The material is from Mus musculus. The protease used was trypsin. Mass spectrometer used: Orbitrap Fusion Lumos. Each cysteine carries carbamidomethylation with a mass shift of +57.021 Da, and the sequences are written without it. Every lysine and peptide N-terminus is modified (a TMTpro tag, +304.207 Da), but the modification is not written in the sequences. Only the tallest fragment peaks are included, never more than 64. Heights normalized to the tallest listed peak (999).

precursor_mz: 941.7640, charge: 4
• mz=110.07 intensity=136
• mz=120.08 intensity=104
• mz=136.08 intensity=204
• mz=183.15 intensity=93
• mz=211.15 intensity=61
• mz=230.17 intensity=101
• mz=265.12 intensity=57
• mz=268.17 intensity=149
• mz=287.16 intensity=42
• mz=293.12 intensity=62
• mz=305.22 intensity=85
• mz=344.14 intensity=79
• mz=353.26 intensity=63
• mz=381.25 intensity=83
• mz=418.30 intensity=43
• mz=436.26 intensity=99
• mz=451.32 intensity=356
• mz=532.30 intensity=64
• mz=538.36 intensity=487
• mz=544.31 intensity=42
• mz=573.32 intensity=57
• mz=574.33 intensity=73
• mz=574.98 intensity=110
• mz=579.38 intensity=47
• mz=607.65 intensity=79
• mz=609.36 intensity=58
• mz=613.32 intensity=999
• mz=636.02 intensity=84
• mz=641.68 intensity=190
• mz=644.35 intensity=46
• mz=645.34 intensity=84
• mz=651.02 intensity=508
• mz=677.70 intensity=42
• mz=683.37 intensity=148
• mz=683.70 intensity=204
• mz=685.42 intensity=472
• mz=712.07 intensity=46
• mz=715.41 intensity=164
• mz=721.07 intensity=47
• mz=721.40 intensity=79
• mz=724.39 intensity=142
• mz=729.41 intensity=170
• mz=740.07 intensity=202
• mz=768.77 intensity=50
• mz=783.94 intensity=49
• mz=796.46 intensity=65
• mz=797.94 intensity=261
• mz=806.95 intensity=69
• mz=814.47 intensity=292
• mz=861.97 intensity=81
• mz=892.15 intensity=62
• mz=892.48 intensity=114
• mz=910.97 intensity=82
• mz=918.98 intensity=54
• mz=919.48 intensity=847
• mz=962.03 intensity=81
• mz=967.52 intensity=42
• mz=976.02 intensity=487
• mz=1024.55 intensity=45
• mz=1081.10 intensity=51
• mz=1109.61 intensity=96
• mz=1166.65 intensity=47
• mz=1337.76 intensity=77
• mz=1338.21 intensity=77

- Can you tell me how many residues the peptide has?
  28 residues.

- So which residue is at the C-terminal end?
  Lysine [K].

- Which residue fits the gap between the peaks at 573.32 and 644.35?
  It works out to 71.03, which fits alanine (A) (residue mass 71.04).

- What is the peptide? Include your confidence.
  MHAAYIRPGGVHQDLPLGLLDDIYEFSK (confidence 0.99)

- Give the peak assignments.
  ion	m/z
Imm-H	110.07
Imm-F	120.08
Imm-Y	136.08
internal LP-28	183.15
internal LP	211.15
internal YE-28	265.12
internal PLG	268.17
b2^2+	287.16
internal YE	293.12
intact tag	305.22
internal LDD	344.14
internal LPLG	381.25
b1	436.26
y1	451.32
b12^3+	532.30
y2	538.36
b2	573.32
b7^2+	574.33
b13^3+	574.98
internal PLGLLD	609.36
b14^3+	613.32
b3	644.35
b15^3+	651.02
b16^3+	683.37
b16^3+ M+1	683.70
y3	685.42
b17^3+	721.07
b17^3+ M+1	721.40
b11^2+	729.41
b18^3+	740.07
y4-18	796.46
b12^2+	797.94
y4	814.47
b13^2+	861.97
b22^3+	892.15
b22^3+ M+1	892.48
b14-17^2+	910.97
b14^2+	919.48
b15-17^2+	967.52
b15^2+	976.02
b16^2+	1024.55
b17^2+	1081.10
b18^2+	1109.61

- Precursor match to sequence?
  That is an error of +5.7 ppm, since the calculated m/z is 941.7586.